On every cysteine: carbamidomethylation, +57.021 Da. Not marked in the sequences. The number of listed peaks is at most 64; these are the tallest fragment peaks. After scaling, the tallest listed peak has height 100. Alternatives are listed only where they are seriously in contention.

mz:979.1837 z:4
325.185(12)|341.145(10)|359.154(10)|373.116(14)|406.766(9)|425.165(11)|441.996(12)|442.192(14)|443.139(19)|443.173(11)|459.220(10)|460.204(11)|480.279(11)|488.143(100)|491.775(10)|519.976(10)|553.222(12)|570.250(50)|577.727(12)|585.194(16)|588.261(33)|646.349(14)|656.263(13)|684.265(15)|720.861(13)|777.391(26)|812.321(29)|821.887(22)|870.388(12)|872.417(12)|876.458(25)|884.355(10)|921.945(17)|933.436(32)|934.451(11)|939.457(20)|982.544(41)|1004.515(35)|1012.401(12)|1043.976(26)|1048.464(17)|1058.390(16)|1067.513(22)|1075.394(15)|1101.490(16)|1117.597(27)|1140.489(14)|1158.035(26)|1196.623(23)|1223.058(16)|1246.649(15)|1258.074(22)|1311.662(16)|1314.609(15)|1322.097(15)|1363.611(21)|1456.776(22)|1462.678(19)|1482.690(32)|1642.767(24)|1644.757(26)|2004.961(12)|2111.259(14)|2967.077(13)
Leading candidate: QTETQPCDDPVQAELDDETVSDEDVDAGFRGLFSK [0.90]
Mods: only the fixed ones | Chemical formula: C163H249N43O67S | Calculated mass: 3912.7120 Da | Precursor error: -1.6 ppm | Cleavages seen: 14 of 34 | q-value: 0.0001 | Precursor neutral mass: 3912.706 Da | Order not shown by the fragments: Q1-E3, P6-D9, P10-V11, A13-E14, D17-E18, T19-V20, S21-D22, D24-D26, A27-K35
Annotation:
488.143 internal-PCDD
570.250 b5-H2O
982.544 y9
588.261 b5
1158.035 y21²⁺
1043.976 y19²⁺
1642.767 y15
1258.074 y23²⁺
821.887 y15²⁺
921.945 y17²⁺
585.194 internal-PCDDP
1311.662 y12
1101.490 y20²⁺
684.265 internal-PCDDPV
1075.394 b9
1322.097 y24²⁺
373.116 internal-PCD
442.192 b4-H2O
720.861 y13²⁺
325.185 internal-PVQ
443.173 b4-NH3
460.204 b4
359.154 b3
341.145 b3-H2O
491.775 y9²⁺

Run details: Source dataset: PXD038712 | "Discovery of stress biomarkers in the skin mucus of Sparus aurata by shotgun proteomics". In terms of species, the sample is from Sparus aurata. Sample details: material: skin mucus; treatment: hypoxia. For digestion, trypsin was used. For these measurements the instrument was Q Exactive.